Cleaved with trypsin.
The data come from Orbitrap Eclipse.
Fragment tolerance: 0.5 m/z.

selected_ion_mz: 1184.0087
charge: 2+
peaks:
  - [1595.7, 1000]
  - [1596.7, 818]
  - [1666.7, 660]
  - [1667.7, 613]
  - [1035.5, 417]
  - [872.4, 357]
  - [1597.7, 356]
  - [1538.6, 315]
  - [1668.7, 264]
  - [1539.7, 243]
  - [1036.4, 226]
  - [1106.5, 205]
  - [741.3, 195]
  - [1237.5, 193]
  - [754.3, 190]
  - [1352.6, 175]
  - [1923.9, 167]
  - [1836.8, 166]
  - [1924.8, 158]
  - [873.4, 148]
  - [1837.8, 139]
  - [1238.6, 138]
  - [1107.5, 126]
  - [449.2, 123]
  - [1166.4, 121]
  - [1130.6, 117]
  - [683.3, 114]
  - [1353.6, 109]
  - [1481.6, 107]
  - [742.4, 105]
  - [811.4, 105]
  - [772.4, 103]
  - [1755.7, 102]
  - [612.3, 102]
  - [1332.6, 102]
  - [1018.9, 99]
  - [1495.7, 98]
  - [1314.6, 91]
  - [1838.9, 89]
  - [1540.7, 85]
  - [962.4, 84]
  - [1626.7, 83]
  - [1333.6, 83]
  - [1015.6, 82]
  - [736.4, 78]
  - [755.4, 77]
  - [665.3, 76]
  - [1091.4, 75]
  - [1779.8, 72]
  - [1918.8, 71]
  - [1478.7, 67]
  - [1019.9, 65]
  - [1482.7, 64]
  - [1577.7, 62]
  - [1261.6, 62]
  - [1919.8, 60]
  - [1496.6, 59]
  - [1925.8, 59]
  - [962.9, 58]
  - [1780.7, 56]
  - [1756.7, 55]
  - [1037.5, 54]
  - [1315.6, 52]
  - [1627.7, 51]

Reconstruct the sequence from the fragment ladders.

Given a precursor m/z of 1184.0087 and a charge of 2+, the neutral mass equals 2366.003 Da.

y series, C-terminal end first, starting from the mass of water plus a proton (19.018):
y? 449.2: +430.2 = a gap of unknown composition
y? 612.3: +163.1 = Y
y? 741.3: +129.0 = E
y? 872.4: +131.1 = M
y? 1035.5: +163.1 = Y
y? 1106.5: +71.0 = A
y? 1237.5: +131.0 = M
y? 1352.6: +115.1 = D
y? 1481.6: +129.0 = E
y? 1538.6: +57.0 = G
y? 1595.7: +57.1 = G
y? 1666.7: +71.0 = A
y? 1779.8: +113.1 = L/I
y? 1836.8: +57.0 = G
y? 1923.9: +87.1 = S
Mass difference, last y ion to MH+: 443.1 = a gap of unknown composition

b ions, from the N-terminus, starting at a proton (1.007):
b? 772.4: +771.4 = a gap of unknown composition
b? 1015.6: +243.2 = perhaps D + K/Q, or E + N, or G + W, or R + S (order unknown)
b? 1130.6: +115.0 = D
b? 1261.6: +131.0 = M
b? 1332.6: +71.0 = A
b? 1495.7: +163.1 = Y
b? 1626.7: +131.0 = M
b? 1755.7: +129.0 = E
b? 1918.8: +163.1 = Y
From the final b ion to the full peptide (MH+, water subtracted): 430.2 = a gap of unknown composition

Combined: <gap 443.1>SGLAGGEDMAYMEY<gap 430.2>. These steps give only the mass of each gap. Any L could be I.

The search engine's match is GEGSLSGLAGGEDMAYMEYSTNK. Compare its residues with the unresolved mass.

443.1: GEGSL, 443.202 by calculation
430.2: STNK, 430.218 by calculation
Total: 2366.004 Da calculated, 2366.003 Da from the precursor.

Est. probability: 0.99
Fragment annotation:
449.2,y4
612.3,y5
741.3,y6
872.4,y7
1035.5,y8
1106.5,y9
1237.5,y10
1352.6,y11
1481.6,y12
1538.6,y13
1595.7,y14
1666.7,y15
1779.8,y16
1836.8,y17
1923.9,y18
962.4,y18++
1018.9,y19++
772.4,b9
1015.6,b12
1130.6,b13
1261.6,b14
1332.6,b15
1495.7,b16
1626.7,b17
1755.7,b18
1918.8,b19
1577.7,y14-H2O
683.3,b8-H2O
754.3,b9-H2O
811.4,b10-H2O
1314.6,b15-H2O
1478.7,b16-NH3
742.4,y6 isotope
873.4,y7 isotope
1036.4,y8 isotope
1107.5,y9 isotope
1238.6,y10 isotope
1315.6,b15-H2O isotope
1333.6,b15 isotope
1353.6,y11 isotope
1482.7,y12 isotope
1496.6,b16 isotope
1539.7,y13 isotope
1596.7,y14 isotope
1627.7,b17 isotope
1667.7,y15 isotope
1756.7,b18 isotope
1780.7,y16 isotope
1837.8,y17 isotope
1919.8,b19 isotope
1924.8,y18 isotope